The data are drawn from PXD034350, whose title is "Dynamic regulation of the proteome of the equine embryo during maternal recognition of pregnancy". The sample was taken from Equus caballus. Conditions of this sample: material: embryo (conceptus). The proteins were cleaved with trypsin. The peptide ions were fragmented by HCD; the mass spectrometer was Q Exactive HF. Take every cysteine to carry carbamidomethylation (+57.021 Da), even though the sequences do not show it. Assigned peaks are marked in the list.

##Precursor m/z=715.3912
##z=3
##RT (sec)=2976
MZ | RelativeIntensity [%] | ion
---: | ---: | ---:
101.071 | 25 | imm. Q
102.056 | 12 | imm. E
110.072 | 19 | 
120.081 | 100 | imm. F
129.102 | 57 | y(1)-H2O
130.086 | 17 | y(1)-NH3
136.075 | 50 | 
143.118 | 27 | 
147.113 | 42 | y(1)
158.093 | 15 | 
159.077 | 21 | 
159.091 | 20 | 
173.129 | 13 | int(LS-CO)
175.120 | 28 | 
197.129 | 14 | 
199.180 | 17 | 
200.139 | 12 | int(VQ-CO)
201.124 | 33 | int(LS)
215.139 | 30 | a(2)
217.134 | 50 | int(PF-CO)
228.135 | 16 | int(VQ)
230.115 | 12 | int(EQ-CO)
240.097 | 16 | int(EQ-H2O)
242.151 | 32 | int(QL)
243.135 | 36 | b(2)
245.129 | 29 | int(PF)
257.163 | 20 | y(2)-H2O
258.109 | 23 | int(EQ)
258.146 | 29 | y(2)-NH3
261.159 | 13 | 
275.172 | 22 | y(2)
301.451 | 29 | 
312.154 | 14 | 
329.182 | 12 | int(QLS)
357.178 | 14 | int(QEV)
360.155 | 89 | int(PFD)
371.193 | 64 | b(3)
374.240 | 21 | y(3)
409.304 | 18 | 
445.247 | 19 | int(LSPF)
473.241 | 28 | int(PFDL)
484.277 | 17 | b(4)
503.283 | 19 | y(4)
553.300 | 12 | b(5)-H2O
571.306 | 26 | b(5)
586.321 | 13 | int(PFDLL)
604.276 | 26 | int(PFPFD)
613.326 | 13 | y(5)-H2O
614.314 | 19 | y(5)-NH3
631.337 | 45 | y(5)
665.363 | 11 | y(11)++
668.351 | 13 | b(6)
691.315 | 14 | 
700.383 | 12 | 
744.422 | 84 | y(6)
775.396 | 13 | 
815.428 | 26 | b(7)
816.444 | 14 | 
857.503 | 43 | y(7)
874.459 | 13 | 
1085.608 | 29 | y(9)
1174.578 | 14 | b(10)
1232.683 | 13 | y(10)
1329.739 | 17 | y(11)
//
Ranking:
* IEQLSPFPFDLLLQEVQK [99%]
Modified residues: none
Elemental formula: C101H158N22O29
Matched intensity: 79%
Backbone bonds with an ion: 16 of 17
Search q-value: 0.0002
Protein match: 2-oxoglutarate dehydrogenase complex component E1 (OGDH, F6WSE2)
Neutral mass: 2143.152 Da